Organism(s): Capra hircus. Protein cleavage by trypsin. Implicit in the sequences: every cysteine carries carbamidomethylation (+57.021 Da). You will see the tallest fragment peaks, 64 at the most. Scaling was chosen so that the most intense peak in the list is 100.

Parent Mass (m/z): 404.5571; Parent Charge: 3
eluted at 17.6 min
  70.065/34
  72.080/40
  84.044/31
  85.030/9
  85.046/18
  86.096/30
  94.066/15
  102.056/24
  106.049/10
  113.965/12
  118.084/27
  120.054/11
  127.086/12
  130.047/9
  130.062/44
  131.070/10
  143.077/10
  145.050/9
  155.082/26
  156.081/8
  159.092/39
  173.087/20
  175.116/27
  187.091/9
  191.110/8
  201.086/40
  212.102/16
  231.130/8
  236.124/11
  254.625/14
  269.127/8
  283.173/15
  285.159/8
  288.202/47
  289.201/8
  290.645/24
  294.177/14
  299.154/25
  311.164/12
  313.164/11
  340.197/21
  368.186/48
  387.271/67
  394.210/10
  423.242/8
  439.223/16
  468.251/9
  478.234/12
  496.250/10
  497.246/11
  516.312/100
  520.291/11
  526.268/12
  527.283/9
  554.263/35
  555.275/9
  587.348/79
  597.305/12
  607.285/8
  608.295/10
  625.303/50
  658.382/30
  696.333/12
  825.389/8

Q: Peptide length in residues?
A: Its length is 12 residues.

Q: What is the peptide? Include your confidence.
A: GPGGVWAAEVIR, probability 99%

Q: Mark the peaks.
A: 516.312 y4; 587.348 y5; 387.271 y3; 625.303 b7; 368.186 b5; 288.202 y2; 201.086 AE internal; 72.080 immonium V; 159.092 immonium W; 554.263 b6; 70.065 immonium P; 84.044 immonium E-H2O; 86.096 immonium L/I; 658.382 y6; 175.116 y1; 155.082 b2; 340.197 a5; 212.102 b3; 294.177 y5++; 127.086 a2; 696.333 b8; 497.246 PGGVW internal; 520.291 y10-H2O++; 825.389 b9; 269.127 b4; 607.285 b7-H2O

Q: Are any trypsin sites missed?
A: None were missed.